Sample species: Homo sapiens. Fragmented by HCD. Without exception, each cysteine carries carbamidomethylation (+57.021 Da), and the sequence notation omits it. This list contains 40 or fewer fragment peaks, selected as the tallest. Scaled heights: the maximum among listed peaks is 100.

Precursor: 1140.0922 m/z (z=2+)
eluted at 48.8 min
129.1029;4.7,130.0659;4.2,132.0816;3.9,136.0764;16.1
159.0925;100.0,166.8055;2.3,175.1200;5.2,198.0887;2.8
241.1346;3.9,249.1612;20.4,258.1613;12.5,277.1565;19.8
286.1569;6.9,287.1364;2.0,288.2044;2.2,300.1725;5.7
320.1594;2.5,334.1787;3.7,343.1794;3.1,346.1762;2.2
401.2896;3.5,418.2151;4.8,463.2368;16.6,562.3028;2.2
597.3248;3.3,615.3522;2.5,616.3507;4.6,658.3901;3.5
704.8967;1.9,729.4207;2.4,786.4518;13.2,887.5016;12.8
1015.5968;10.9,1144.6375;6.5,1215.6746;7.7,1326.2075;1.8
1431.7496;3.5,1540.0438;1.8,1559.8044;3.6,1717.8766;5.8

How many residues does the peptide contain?
21 residues long.

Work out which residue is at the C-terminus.
It is arginine (R).

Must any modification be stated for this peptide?
No modifications to list.

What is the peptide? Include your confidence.
1. YLWVGTGASEAEKTGAQELLR, 99%

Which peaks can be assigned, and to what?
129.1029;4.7 unassigned,130.0659;4.2 unassigned,132.0816;3.9 unassigned,136.0764;16.1 Y immonium
159.0925;100.0 W immonium,166.8055;2.3 unassigned,175.1200;5.2 y_1,198.0887;2.8 unassigned
241.1346;3.9 unassigned,249.1612;20.4 a_2,258.1613;12.5 int(WV-CO),277.1565;19.8 b_2
286.1569;6.9 int(WV),287.1364;2.0 int(GTGA),288.2044;2.2 y_2,300.1725;5.7 int(LW)
320.1594;2.5 unassigned,334.1787;3.7 unassigned,343.1794;3.1 int(WVG),346.1762;2.2 unassigned
401.2896;3.5 y_3,418.2151;4.8 unassigned,463.2368;16.6 b_3,562.3028;2.2 b_4
597.3248;3.3 unassigned,615.3522;2.5 unassigned,616.3507;4.6 unassigned,658.3901;3.5 y_5
704.8967;1.9 unassigned,729.4207;2.4 y_6,786.4518;13.2 y_7,887.5016;12.8 y_8
1015.5968;10.9 y_9,1144.6375;6.5 y_10,1215.6746;7.7 y_11,1326.2075;1.8 unassigned
1431.7496;3.5 y_13,1540.0438;1.8 unassigned,1559.8044;3.6 y_15,1717.8766;5.8 y_17

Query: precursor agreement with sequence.
With a calculated m/z of 1140.0870, the error comes to +4.6 ppm.

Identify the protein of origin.
Gelsolin (GSN, P06396), residues 603 to 623.

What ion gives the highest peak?
Ion W immonium is the peak at m/z 159.0925: the immonium ion of tryptophan.

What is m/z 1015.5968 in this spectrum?
That's y_9 at m/z 1015.5968, in other words the last 9 residues (KTGAQELLR), charge 1+.